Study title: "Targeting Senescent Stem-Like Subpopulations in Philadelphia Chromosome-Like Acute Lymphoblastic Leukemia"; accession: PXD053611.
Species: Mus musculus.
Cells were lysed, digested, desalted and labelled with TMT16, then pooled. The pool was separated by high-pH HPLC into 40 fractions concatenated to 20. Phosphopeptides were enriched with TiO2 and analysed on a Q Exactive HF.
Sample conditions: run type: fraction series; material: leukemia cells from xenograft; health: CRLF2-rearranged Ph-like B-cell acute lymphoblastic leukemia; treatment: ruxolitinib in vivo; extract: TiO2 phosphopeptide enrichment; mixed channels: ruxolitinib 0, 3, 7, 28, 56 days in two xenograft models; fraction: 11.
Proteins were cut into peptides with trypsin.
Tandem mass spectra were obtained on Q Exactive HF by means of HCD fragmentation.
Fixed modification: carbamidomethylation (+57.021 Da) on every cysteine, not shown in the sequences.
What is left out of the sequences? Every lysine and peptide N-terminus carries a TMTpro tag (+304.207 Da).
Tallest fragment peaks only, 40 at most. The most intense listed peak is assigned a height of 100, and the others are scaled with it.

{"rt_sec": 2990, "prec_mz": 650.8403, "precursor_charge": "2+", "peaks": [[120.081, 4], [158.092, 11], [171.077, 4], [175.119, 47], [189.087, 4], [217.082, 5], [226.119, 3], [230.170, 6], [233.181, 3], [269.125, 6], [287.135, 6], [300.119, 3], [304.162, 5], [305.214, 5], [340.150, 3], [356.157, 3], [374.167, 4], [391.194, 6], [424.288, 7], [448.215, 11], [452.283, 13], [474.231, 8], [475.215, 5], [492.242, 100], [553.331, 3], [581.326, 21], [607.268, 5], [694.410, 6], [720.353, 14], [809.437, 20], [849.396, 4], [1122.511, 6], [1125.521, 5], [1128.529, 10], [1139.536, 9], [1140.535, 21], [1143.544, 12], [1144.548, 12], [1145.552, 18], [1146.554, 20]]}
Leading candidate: FELDTSER (secure, 99%)
Modifications: only the fixed ones
Calculated mass: 1299.6631 Da
Intensity explained: 67%
Bond coverage: 7 of 7
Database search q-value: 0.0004
Protein match: Dolichyl-diphosphooligosaccharide--protein glycosyltransferase subunit 2 (Rpn2, Q9DBG6)
Protein positions: 461-468
Protein's organism: Mus musculus
Order not shown by the fragments: none
Peaks accounted for: y1 = 175.119; y2 = 304.162; y3 = 391.194; y4 = 492.242; y5 = 607.268; y6 = 720.353; y7 = 849.396; b1 = 452.283; b2 = 581.326; b3 = 694.410; b4 = 809.437; y1-17 = 158.092; y2-17 = 287.135; y3-17 = 374.167; y4-18 = 474.231; y4-17 = 475.215; a1 = 424.288; a2 = 553.331; internal TS-18 = 171.077; internal TS = 189.087; internal DT = 217.082; immonium F = 120.081; cleaved tag = 305.214